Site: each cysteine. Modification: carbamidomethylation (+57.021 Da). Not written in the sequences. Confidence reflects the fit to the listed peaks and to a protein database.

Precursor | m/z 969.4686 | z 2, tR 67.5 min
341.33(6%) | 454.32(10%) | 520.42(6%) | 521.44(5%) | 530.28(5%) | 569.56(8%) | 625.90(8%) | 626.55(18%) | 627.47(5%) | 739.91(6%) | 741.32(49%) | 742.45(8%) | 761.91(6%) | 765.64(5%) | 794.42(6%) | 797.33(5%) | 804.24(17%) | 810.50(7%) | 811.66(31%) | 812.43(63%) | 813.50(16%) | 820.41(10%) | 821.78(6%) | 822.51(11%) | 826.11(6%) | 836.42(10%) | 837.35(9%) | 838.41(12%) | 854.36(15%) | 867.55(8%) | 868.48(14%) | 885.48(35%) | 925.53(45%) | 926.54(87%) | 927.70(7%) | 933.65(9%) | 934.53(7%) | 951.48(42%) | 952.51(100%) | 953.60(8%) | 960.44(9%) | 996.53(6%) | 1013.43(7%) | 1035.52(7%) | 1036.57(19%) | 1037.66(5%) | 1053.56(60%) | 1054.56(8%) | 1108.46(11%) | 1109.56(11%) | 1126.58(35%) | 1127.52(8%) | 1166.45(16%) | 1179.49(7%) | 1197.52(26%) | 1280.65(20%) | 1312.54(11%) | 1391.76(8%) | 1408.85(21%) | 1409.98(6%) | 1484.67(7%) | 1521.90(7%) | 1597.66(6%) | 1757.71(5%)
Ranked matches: {"DATEIQNIQIADGDICR(+6)": "99%"}
Formula: C72[13C]6H130N24O31S; Monoisotopic mass: 1936.9256 Da; Share of listed intensity explained: 55%; Cleavages seen: 13 of 16; Source protein: Vacuolar protein sorting-associated protein 26C (Vps26c, O35075); Precursor neutral mass: 1936.923 Da
What each peak is:
y(7): 812.43
y(9): 1053.56
y(6): 741.32
y(8): 925.53
b(8): 885.48
b(10): 1126.58
b(11): 1197.52
y(12): 1408.85
y(11): 1280.65
y(9)-NH3: 1036.57
y(10): 1166.45
y(7) iso1: 813.50
b(8)-NH3: 868.48
b(12): 1312.54
b(10)-H2O: 1108.46
y(3): 454.32
precursor-H2O++: 960.44
y(9) iso1: 1054.56
y(15)-H2O++ or b(8)-H2O: 867.55
y(6) iso1: 742.45
b(10) iso1: 1127.52
y(12)-NH3: 1391.76
b(9): 1013.43
b(14): 1484.67
y(9)-H2O: 1035.52
b(11)-H2O: 1179.49
y(13): 1521.90
y(2): 341.33
b(15): 1597.66
y(7)-H2O: 794.42
y(14)++: 826.11
b(9)-NH3: 996.53
y(12) iso1: 1409.98
b(5): 530.28
y(9)-NH3 iso1: 1037.66
b(16): 1757.71

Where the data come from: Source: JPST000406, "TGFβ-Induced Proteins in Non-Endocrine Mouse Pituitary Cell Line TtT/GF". The analysed material came from Mus musculus. Sample conditions: strain: TtT/GF; material: cultured cells; silac mix: vehicle (light) and SB431542 TGFβ receptor I inhibitor (heavy); fraction: fraction 1. Peptides were generated by digestion with trypsin. Measured on LTQ Orbitrap. Expect fragment mass errors of up to 0.5 m/z.